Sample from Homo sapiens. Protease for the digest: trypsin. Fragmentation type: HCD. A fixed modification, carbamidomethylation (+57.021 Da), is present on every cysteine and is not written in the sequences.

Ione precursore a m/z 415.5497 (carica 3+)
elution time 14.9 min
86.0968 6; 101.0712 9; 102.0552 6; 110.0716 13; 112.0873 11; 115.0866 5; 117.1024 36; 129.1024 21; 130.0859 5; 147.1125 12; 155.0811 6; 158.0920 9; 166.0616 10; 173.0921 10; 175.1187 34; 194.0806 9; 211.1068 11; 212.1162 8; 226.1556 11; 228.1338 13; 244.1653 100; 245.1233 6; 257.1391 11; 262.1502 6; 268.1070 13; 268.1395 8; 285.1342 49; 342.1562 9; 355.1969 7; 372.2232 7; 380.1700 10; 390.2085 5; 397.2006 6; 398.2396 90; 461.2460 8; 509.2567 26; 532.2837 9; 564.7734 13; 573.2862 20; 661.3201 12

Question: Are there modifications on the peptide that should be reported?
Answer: Negative.

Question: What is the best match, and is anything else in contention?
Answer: VQAEREAAQSR
Est. probability: 0.99

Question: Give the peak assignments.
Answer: {"immonium Q": 101.0712, "immonium E": 102.0552, "immonium R-NH3": 112.0873, "y1-NH3": 158.0920, "y1": 175.1187, "b2-NH3": 211.1068, "b2": 228.1338, "y2-NH3": 245.1233, "y2": 262.1502, "y3": 390.2085, "y4": 461.2460, "y9^2+": 509.2567, "y5": 532.2837, "y10-NH3^2+": 564.7734, "y10^2+": 573.2862, "y6": 661.3201}

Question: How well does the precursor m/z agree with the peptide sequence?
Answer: A theoretical m/z of 415.5496 puts the error at +0.3 ppm.

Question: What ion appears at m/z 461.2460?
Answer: m/z 461.2460, ion y4, the last 4 residues (AQSR), charge 1+.

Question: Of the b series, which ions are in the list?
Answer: b2.

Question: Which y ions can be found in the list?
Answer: y1, y2, y3, y4, y5, y6, y9 and y10.